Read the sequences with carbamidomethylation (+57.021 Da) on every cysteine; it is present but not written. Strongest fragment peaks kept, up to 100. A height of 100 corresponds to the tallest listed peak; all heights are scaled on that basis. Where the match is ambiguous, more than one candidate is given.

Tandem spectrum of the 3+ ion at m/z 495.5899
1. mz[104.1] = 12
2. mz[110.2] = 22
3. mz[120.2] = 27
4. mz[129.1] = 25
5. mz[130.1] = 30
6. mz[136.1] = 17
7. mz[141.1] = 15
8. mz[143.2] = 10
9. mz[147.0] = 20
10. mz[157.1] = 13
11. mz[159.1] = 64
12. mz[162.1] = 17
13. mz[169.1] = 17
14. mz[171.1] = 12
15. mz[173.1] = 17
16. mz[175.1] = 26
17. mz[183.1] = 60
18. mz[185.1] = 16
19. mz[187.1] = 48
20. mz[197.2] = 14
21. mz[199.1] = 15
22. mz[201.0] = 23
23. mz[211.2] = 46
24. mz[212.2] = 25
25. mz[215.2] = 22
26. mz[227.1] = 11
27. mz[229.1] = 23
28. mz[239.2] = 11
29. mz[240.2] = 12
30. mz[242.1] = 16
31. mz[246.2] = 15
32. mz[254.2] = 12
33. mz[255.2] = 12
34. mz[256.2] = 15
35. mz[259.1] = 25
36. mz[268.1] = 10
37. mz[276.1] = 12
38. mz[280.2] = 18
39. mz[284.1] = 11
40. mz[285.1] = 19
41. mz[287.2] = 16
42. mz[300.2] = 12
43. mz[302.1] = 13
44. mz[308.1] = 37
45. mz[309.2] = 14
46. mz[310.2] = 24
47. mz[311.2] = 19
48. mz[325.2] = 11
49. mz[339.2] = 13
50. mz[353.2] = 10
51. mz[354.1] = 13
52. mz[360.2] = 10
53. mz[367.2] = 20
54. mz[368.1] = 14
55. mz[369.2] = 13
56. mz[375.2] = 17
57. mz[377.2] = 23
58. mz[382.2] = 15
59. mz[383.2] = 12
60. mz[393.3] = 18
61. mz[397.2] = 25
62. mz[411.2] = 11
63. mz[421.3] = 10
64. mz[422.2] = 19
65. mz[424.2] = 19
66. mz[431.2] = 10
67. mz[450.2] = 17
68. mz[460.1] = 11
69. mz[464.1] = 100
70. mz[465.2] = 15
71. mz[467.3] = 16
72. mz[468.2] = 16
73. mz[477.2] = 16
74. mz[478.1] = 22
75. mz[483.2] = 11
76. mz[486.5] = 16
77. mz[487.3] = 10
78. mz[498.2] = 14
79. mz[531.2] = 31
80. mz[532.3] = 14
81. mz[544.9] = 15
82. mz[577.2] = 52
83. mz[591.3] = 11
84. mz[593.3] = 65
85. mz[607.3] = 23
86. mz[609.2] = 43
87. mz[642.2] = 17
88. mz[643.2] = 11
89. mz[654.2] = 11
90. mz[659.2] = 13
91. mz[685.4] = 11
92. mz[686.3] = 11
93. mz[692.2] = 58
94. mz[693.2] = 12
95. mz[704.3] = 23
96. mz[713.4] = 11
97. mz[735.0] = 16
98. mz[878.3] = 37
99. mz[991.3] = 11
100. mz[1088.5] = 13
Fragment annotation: 104.1 = imm. M; 159.1 = imm. W; 175.1 = y1; 187.1 = b2; 229.1 = y2-NH3; 246.2 = y2; 300.2 = b3; 377.2 = y3; 397.2 = b4; 464.1 = y4; 465.2 = y4 isotope; 544.9 = y9++; 577.2 = y5; 593.3 = y10++; 607.3 = b6; 692.2 = y6; 693.2 = y6 isotope; 878.3 = y7; 1088.5 = y9
Best hit: ADIPPLWDLSMAR (0.99)
Formula: C67H105N17O19S | Calculated monoisotopic mass: 1483.7493 Da | Precursor error: -1.0 ppm | Protein match: Uncharacterized protein (SPN3US_0114, G5DEK7) | Protein positions: 91-103 | Residues the ladder does not order: A1-D2, P5-L6

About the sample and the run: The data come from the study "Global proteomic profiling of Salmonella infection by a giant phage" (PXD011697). Biological source: Salmonella phage SPN3US. Recorded for this sample: material: cells; medium: M9CA medium with glucose. The proteins had been digested by trypsin. Acquired on Orbitrap Fusion Lumos. MS2 resolution: low (0.5 m/z tolerance).